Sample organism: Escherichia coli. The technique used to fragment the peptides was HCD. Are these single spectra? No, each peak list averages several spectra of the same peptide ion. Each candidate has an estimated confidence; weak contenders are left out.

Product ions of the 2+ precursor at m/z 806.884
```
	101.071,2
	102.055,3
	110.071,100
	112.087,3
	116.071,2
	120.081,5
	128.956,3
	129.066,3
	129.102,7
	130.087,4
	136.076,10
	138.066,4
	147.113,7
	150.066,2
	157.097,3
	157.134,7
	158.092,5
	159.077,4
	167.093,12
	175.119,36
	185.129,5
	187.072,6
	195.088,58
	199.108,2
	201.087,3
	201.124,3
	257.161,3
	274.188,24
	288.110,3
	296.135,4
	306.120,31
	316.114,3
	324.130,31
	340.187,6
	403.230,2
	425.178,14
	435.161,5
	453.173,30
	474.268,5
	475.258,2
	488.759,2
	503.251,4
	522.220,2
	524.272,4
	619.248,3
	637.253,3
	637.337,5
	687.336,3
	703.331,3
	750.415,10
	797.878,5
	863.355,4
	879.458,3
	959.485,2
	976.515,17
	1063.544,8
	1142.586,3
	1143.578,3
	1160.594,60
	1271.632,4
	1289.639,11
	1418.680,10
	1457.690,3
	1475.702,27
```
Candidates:
1) HGEEPSPELYAEVR	very high
Calculated mass: 1611.7529 Da | Intensity explained: 90% | Backbone bonds with an ion: 13 of 13 | From protein: Acetyl-coenzyme A synthetase (acs, P27550) | Protein positions: 567-580 | Protein's organism: Escherichia coli | Stretches of unproven order: none
Explained peaks: 110.071 (H immonium), 1160.594 (y10), 195.088 (b2), 175.119 (y1), 324.130 (b3), 306.120 (b3-H2O), 453.173 (b4), 1475.702 (y13), 274.188 (y2), 976.515 (y8), 425.178 (a4), 167.093 (a2), 1289.639 (y11), 1418.680 (y12), 136.076 (Y immonium), 750.415 (y6), 1063.544 (y9), 340.187 (int PEL), 187.072 (int GE), 637.337 (y5), 435.161 (b4-H2O), 797.878 (p-H2O^2+), 158.092 (y1-NH3), 474.268 (y4), 1271.632 (y11-H2O), 503.251 (int PELY), 296.135 (a3), 863.355 (b8), 524.272 (int PSPEL), 159.077 (int GE-CO), 112.087 (R-NH3 immonium), 1143.578 (y10-NH3), 257.161 (y2-NH3), 316.114 (int GEE), 619.248 (b6-H2O), 637.253 (b6), 102.055 (E immonium), 703.331 (int PELYAE), 879.458 (y7), 1142.586 (y10-H2O), 201.087 (int AE), 1457.690 (y13-H2O), 687.336 (int PSPELY), 959.485 (y8-NH3), 488.759 (y8^2+), 403.230 (y3)